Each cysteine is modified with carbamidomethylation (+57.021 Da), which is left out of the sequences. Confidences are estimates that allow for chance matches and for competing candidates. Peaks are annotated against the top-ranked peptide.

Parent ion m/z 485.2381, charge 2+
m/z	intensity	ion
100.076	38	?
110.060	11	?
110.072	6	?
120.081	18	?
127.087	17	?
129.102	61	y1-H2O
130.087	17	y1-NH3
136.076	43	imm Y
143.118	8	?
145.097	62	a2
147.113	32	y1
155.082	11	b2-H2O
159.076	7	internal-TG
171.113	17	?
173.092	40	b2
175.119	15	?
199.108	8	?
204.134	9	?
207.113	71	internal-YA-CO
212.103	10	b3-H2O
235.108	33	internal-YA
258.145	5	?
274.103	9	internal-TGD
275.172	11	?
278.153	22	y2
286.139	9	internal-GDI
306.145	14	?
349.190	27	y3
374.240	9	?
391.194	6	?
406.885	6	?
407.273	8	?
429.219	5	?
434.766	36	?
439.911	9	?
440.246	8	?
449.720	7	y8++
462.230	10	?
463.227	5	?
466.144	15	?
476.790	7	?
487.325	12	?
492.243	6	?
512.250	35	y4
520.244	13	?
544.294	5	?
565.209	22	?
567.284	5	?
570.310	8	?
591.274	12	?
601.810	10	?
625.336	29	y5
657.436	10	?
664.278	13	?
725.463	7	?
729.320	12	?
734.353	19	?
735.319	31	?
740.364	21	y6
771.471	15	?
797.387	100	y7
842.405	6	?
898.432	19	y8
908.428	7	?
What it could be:
#1 ATGDIYAMK [0.99]
Formula: C42H68N10O14S | Calculated mass: 968.4637 Da | Protein match: Citron Rho-interacting kinase (CIT, O14578) | Protein's organism: Homo sapiens | Neutral mass: 968.462 Da | Order not fixed by the main ion series: none

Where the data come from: Material from Homo sapiens was analysed. The proteins were cleaved with trypsin. Fragmentation by HCD.